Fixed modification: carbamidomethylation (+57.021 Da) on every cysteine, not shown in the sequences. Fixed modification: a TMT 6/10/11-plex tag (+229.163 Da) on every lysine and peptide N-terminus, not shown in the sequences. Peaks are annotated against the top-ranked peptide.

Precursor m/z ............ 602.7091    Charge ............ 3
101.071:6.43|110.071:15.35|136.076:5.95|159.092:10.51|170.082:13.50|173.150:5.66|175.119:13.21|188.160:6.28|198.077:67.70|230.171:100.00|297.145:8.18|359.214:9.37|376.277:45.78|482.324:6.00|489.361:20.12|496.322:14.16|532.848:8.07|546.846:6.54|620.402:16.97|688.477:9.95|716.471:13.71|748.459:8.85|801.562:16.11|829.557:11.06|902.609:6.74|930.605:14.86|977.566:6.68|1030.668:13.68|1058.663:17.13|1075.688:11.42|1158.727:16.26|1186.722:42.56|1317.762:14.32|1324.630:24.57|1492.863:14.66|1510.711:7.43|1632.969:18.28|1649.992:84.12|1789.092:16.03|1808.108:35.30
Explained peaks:
376.277  y1 +K
489.361  y2 +I
620.402  y3 +M
748.459  y4 +Q
977.566  y6 +TQ
359.214  b1 +E
716.471  b2 +K
829.557  b3 +L
930.605  b4 +T
1058.663  b5 +Q
1186.722  b6 +Q
1317.762  b7 +M
688.477  a2
801.562  a3
902.609  a4
1030.668  a5
1158.727  a6
101.071  imm Q
230.171  whole tag
Leading candidate: EKLTQQMIK - 99%
Chemical formula: C72[13C]12H147N16[15N]3O21S; Theoretical neutral mass: 1805.1053 Da; Precursor mass error: +0.1 ppm; Intensity explained: 50%; Organism: Homo sapiens

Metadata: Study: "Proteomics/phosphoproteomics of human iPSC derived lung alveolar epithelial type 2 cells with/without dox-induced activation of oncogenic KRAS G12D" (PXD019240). The sample derives from Homo sapiens. Proteolytic enzyme: trypsin. Mass spectrometer: Q Exactive HF-X. Multiply charged fragments may be listed at their singly charged m/z, since the data were charge-deconvoluted.